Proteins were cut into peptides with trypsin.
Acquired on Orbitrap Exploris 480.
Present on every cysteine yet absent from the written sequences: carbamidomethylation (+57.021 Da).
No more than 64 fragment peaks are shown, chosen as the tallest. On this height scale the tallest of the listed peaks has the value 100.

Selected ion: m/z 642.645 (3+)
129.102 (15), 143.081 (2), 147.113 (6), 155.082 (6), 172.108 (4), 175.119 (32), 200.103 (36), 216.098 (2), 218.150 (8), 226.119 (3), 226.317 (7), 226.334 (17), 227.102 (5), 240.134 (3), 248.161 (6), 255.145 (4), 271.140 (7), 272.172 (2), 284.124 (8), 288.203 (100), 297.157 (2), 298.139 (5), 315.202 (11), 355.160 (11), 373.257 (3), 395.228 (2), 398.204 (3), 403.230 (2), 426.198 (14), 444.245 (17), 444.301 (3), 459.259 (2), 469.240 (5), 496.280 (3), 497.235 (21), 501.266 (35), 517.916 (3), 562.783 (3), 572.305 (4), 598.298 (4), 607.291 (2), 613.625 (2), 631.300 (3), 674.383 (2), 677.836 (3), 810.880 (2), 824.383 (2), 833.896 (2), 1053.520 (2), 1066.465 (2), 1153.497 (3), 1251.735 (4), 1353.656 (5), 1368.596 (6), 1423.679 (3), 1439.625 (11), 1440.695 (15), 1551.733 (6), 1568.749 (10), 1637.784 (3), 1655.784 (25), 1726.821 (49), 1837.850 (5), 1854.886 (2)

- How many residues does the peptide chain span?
  The peptide has 17 residues.

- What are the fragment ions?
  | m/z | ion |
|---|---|
| 175.119 | y(1) +R |
| 288.203 | y(2) +I |
| 403.230 | y(3) +D |
| 1053.520 | y(8) |
| 562.783 | y(9)++ +A |
| 1353.656 | y(11) +TQ |
| 1440.695 | y(12) +S |
| 1568.749 | y(13) +Q |
| 1655.784 | y(14) +S |
| 1726.821 | y(15) +A |
| 1854.886 | y(16) +Q |
| 200.103 | b(2) +AQ |
| 271.140 | b(3) +A |
| 1423.679 | y(12)-NH3 |
| 1551.733 | y(13)-NH3 |
| 1637.784 | y(14)-H2O |
| 1837.850 | y(16)-NH3 |
| 172.108 | a(2) |
| 216.098 | internal SQ |

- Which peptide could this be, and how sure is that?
  AQASQSTQAHENNRDIR (prob. 0.99)

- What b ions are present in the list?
  b2 and b3.

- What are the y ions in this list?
  y1, y2, y3, y8, y9, y11, y12, y13, y14, y15 and y16.